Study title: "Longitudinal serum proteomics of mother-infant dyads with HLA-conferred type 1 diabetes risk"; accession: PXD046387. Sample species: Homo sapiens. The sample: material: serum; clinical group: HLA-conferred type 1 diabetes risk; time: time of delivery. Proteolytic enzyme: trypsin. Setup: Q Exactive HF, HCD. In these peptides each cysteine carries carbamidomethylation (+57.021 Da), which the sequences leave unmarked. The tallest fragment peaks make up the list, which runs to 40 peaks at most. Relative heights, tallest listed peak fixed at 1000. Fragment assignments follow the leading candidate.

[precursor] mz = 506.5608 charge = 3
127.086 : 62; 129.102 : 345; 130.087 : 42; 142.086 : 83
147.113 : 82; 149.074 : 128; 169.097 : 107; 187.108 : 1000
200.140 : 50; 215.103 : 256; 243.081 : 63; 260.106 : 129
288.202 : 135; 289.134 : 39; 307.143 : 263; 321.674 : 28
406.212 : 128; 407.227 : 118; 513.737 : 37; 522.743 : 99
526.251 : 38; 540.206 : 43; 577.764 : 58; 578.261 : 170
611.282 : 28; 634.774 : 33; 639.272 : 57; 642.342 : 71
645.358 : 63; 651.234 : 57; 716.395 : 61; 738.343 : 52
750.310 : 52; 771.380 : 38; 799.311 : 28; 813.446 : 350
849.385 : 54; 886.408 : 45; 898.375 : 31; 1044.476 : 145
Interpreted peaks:
| m/z | ion |
|---|---|
| 129.10 | y1-H2O |
| 130.09 | y1-NH3 |
| 147.11 | y1 |
| 187.11 | a2 |
| 215.10 | b2 |
| 260.11 | int MQ |
| 289.13 | y2-H2O |
| 307.14 | y2 |
| 321.67 | y5 2+ |
| 406.21 | y3 |
| 513.74 | y9-H2O 2+ |
| 522.74 | y9 2+ |
| 577.76 | y10-H2O 2+ |
| 578.26 | y10-NH3 2+ |
| 642.34 | y5 |
| 771.38 | y6 |
| 886.41 | y7 |
| 1044.48 | y9 |
Best hit: DVMQGTDEHVVCK [high, 99%]
PTMs: only the fixed ones; Mass error: -2.9 ppm; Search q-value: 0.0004; Protein: Immunoglobulin heavy constant mu (IGHM, P01871); Location: 77-89; Order not shown by the fragments: D1-V2, M3-Q4, G5-T6, H9-V10